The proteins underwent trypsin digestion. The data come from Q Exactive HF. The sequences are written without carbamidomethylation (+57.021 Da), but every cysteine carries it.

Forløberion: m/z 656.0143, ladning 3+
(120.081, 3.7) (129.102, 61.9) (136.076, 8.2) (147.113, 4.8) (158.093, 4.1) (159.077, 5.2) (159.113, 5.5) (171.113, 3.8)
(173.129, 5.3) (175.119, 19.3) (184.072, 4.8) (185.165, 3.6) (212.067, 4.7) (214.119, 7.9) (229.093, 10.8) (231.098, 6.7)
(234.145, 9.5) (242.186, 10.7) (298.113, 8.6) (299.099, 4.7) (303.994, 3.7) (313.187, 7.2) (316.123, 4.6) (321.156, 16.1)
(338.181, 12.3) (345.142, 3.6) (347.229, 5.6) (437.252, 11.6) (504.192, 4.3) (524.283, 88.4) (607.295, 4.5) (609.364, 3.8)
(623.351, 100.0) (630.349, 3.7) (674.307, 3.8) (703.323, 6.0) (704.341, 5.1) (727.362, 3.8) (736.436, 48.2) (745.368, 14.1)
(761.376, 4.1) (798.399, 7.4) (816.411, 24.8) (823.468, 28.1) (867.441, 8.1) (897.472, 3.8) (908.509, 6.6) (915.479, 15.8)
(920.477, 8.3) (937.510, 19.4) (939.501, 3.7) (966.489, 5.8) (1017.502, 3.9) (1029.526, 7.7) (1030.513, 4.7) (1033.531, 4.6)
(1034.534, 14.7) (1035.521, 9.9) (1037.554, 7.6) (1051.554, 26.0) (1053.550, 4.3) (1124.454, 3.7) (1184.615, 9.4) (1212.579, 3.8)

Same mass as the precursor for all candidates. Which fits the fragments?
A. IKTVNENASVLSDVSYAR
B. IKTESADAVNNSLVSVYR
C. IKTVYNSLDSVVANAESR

B
Compare the matched b and y ions: 2 for A, 15 for B and 3 for C.

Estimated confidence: high, 95%
Ion assignments:
175.119  y1
338.181  y2
437.252  y3
524.283  y4
623.351  y5
736.436  y6
823.468  y7
937.510  y8
1051.554  y9
242.186  b2
630.349  b6
745.368  b7
816.411  b8
915.479  b9
1029.526  b10
158.093  y1-17
321.156  y2-17
920.477  y8-17
1034.534  y9-17
727.362  b7-18
798.399  b8-18
897.472  b9-18
1212.579  b12-18
159.077  internal SA
171.113  internal AV
214.119  internal VN
229.093  internal NN
231.098  internal TE
298.113  internal NNS-18
316.123  internal NNS
345.142  internal SADA
136.076  immonium Y
Probably co-isolated: KFEGEIYVLSK (2+), giving y1 147.113, y2 234.145, y3 347.229, y5 609.364, y8 908.509, b8 966.489, y9 1037.554, y10 1184.615